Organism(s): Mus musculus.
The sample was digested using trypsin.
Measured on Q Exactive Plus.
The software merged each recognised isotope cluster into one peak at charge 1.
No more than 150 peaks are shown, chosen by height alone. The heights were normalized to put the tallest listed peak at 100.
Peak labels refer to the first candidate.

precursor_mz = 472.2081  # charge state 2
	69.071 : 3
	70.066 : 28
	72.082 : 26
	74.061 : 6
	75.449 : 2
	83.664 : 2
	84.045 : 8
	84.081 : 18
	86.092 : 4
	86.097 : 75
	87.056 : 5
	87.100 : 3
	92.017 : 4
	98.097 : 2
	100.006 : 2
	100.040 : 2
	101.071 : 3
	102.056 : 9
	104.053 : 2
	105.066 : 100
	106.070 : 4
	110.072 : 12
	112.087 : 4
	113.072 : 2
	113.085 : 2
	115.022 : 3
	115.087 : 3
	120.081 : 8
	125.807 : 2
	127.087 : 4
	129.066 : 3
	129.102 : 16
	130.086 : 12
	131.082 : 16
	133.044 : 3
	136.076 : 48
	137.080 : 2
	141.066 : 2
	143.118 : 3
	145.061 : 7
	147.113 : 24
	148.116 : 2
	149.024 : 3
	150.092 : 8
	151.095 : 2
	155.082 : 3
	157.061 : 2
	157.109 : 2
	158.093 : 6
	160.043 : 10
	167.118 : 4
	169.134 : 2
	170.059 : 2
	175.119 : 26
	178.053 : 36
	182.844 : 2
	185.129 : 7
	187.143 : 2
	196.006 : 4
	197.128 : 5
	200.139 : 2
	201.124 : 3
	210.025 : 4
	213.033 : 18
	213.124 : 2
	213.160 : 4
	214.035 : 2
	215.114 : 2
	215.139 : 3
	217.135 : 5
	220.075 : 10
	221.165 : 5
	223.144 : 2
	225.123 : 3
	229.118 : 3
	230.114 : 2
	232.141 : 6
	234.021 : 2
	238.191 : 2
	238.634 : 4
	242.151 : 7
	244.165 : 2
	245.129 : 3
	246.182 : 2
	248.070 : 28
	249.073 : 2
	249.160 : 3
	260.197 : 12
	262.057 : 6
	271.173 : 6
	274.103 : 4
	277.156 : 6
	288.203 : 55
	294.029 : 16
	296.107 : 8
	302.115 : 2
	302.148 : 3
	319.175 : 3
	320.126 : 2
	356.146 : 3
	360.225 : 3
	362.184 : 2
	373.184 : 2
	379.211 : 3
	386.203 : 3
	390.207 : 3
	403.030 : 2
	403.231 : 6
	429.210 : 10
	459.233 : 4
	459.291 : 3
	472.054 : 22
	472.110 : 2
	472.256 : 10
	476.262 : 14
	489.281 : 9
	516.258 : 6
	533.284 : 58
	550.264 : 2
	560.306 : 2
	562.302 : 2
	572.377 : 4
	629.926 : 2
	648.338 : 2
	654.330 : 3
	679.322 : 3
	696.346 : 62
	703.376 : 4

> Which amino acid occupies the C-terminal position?
Arginine (R).

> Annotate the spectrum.
70.066: immonium P; 112.087: immonium R-17; 120.081: immonium F; 133.044: immonium C(cam); 136.076: immonium Y; 137.080: immonium Y iso1; 157.109: y1-18; 158.093: y1-17; 175.119: y1; 215.114: y2-17; 220.075: a2; 232.141: y2; 238.634: y4^2; 248.070: b2; 249.073: b2 iso1; 302.148: internal-GPF; 362.184: y3-17; 379.211: y3; 459.233: y4-17; 476.262: y4; 516.258: y5-17; 533.284: y5; 679.322: y6-17; 696.346: y6

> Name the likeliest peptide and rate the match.
SC[Carbamidomethyl]YGPFGR (firm, 99%)

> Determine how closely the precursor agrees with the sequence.
We calculate m/z 472.2082, so the error is -0.1 ppm.

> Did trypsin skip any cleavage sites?
There are none.